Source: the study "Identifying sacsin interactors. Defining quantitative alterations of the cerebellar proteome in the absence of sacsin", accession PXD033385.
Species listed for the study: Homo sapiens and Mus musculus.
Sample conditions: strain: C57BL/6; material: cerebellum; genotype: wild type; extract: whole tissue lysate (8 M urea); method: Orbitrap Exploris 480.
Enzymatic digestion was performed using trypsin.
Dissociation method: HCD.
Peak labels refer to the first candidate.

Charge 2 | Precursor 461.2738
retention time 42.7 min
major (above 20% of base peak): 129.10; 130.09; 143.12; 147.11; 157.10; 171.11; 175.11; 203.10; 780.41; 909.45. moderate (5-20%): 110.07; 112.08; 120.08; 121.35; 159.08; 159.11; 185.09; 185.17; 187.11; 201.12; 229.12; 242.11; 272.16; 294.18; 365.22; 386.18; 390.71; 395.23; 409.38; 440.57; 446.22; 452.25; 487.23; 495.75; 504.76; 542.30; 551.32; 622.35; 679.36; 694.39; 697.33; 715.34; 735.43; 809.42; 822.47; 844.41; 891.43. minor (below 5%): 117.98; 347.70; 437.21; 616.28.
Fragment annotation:
y1 147.11
y2 294.18
y3 365.22
y4 452.25
y5 551.32
y6 622.35
y7 735.43
y8 822.47
b2 187.11
y1-H2O 129.10
y1-NH3 130.09
a2 159.11
internal SLA 272.16
Imm-F 120.08
Peptide call: VSLAVSAFK
Posterior probability: 99%
Next best: -
Precursor mass error: -0.1 ppm; Bonds covered: 8 of 8; Neutral mass: 920.533 Da
Looks chimeric with: TTGIVETHFTFK (3+), giving b2 203.10, y3 395.23, y4 542.30, y5 679.36, y6 780.41, y7 909.45